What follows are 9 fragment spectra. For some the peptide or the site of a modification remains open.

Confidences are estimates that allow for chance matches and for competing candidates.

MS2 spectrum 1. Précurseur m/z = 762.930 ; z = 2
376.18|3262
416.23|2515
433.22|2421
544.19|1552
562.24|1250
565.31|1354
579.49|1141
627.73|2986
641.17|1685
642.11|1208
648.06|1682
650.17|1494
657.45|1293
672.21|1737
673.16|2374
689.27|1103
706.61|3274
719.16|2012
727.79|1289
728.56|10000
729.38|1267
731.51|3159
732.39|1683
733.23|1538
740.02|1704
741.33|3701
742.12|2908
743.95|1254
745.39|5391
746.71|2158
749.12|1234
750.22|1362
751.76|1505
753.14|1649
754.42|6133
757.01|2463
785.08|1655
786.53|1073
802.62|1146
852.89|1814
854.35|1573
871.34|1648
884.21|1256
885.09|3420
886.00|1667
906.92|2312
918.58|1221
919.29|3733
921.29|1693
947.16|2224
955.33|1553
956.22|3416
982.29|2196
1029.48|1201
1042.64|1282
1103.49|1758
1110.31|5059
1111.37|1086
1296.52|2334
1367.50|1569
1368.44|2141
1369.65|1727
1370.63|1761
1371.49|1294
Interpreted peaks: y5 641.17 | b1 +(tmt)-W 416.23 | b2 +Q 544.19 | b3 +Q 672.21
Likeliest peptide: (tmt)-WQQIVAFFTR [low]

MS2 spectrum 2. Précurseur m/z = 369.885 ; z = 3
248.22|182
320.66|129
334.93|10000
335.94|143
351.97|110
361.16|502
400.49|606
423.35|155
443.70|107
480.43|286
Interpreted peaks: no assignments
Likeliest peptide: no confident match

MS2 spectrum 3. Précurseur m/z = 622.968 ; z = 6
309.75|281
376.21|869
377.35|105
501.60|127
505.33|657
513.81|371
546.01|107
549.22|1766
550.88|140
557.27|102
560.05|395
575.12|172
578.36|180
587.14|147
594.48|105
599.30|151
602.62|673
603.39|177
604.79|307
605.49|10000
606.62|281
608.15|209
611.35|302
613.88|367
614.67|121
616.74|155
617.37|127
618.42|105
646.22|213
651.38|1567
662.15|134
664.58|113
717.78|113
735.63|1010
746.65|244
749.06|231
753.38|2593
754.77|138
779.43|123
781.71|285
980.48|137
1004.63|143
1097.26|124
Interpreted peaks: no assignments
Likeliest peptide: unassigned

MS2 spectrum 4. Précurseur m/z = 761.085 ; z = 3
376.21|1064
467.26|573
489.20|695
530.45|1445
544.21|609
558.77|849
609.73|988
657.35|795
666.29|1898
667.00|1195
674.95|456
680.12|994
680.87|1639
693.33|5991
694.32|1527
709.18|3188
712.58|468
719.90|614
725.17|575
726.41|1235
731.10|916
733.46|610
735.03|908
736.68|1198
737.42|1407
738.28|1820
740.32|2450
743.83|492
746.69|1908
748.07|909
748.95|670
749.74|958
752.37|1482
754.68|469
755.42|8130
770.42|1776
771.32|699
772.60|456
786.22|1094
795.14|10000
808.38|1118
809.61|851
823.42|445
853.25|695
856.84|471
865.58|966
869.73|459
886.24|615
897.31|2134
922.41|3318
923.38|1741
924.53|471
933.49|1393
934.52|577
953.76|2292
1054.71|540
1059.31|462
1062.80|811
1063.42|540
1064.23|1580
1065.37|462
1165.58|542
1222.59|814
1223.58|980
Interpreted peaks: no assignments
Likeliest peptide: no peptide assigned

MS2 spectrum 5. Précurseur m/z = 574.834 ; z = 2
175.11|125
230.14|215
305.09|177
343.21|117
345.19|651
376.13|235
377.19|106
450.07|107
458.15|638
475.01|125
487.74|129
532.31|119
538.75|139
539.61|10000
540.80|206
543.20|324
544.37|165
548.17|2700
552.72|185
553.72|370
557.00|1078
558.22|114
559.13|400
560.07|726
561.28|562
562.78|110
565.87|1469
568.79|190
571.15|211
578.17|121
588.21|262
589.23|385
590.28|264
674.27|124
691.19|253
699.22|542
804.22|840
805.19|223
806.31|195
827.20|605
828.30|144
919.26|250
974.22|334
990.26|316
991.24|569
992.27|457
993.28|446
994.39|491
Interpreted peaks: y5 691.19 | y6 +L 804.22 | b1 +(tmt)-D 345.19 | b2 +L 458.15 | b3 +L 571.15 | b4 +Q 699.22 | b5 +Q 827.20 | b6 +F 974.22 | y4-H2O 560.07 | a3 543.20 | parent-H2O 2+ 565.87 | y6 isotope 805.19 | b5 isotope 828.30
Likeliest peptide: (tmt)-DLLQQFR [fairly high]
PTMs: a TMT 6/10/11-plex tag on the N-terminus
Formula: C49[13C]4H86N13[15N]O14
Backbone bonds with an ion: 6 of 6
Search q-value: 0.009
Order not fixed by the main ion series: none

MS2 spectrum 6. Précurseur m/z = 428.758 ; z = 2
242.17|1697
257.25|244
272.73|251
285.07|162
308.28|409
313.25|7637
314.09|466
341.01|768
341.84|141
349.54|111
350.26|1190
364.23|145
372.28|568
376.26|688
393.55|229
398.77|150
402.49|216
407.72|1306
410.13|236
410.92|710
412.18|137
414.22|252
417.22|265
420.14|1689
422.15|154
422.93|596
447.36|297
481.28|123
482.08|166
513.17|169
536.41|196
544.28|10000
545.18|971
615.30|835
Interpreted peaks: no assignments
Likeliest peptide: unassigned

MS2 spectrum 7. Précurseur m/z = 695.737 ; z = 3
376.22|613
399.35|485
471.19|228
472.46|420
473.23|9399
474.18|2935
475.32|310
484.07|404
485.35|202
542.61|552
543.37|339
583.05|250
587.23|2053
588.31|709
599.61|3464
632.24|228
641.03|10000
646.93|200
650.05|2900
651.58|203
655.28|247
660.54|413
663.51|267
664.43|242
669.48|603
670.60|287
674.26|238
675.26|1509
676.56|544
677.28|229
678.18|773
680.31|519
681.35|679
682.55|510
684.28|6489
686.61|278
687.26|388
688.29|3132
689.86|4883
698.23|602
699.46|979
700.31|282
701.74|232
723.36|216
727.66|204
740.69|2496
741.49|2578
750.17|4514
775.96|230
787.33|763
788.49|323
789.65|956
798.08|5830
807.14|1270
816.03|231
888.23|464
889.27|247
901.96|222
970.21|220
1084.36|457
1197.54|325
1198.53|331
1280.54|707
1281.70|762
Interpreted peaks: no assignments
Likeliest peptide: none found

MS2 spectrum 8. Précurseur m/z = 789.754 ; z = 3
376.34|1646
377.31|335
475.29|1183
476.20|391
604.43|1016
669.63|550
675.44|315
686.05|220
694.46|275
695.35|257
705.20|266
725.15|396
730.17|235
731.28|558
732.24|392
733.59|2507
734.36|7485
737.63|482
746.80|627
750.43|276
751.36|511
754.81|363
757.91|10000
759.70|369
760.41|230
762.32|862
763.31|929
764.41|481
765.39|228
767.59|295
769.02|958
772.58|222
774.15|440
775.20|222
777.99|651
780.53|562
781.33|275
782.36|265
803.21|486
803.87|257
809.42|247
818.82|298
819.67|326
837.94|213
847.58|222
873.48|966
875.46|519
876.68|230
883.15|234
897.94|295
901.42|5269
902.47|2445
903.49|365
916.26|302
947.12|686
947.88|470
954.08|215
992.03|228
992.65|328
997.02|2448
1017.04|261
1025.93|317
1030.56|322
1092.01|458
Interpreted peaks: y1 +K(tmt) 376.34 | y2 +V 475.29 | y3 +E 604.43 | y4 +A 675.44 | y5 +S 762.32 | y11 2+ 734.36 | b5 731.28 | b7 +GI 901.42 | b15-H2O 2+ or a7 873.48 | y1 isotope 377.31 | y2 isotope 476.20 | b7 isotope 902.47
Likeliest peptide: (tmt)-AETSLGIPS(ph)PTEISAEVK(tmt) [medium]; or (tmt)-AETSLGIPSPT(ph)EISAEVK(tmt) [very low]

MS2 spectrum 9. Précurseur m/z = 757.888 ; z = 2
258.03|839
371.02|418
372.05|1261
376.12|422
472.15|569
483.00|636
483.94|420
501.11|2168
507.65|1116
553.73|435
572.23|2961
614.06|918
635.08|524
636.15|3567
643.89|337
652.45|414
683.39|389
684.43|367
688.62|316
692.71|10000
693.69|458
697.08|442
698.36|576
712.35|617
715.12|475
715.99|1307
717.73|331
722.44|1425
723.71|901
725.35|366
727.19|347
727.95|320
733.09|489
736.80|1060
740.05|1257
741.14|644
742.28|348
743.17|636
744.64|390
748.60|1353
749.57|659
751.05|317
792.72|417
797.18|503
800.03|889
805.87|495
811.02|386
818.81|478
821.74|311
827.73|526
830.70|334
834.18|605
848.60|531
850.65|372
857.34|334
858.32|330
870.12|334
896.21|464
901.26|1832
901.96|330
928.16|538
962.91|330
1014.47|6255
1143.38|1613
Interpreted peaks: no assignments
Likeliest peptide: no confident match

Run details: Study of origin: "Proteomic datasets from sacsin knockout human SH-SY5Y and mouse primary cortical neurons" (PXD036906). Organism: Mus musculus. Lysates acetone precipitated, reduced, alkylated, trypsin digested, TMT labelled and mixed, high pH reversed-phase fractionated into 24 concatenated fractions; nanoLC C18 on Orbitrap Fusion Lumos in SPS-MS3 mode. Peptides were generated by digestion with trypsin. Spectra were acquired by CID fragmentation. Fragments were measured at unit resolution, so match them within 0.5 m/z.